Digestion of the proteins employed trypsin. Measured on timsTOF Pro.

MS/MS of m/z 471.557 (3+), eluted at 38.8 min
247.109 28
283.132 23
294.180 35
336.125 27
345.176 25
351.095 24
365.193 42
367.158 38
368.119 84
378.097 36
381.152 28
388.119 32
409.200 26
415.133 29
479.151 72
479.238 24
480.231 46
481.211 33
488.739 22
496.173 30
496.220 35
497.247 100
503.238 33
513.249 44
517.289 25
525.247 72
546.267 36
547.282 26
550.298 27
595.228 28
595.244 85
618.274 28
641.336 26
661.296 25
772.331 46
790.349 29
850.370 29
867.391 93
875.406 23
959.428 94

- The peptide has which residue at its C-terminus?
  Lysine, i.e. K.

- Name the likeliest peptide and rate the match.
  [-17.0265]-QYLHVQDHDFK
Assignment confidence: confident, 99%

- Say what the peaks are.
  247.11 -> a2; 294.18 -> y2; 365.19 -> int HVQ; 368.12 -> int DHD; 381.15 -> int QDH; 409.20 -> y3; 497.25 -> a4; 513.25 -> y8²⁺; 525.25 -> b4; 546.27 -> y4; 661.30 -> y5; 772.33 -> y6-NH3; 850.37 -> b7-NH3; 867.39 -> b7

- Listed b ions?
  b4 and b7.

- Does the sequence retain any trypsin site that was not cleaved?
  It has none.

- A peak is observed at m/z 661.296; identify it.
  The peak at m/z 661.296 comes from y5, that is, the last 5 residues (DHDFK), charge 1+.

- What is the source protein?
  Complement C3 (LOC106569365, A0A1S3LZ12, Salmo salar), residues 234 to 244.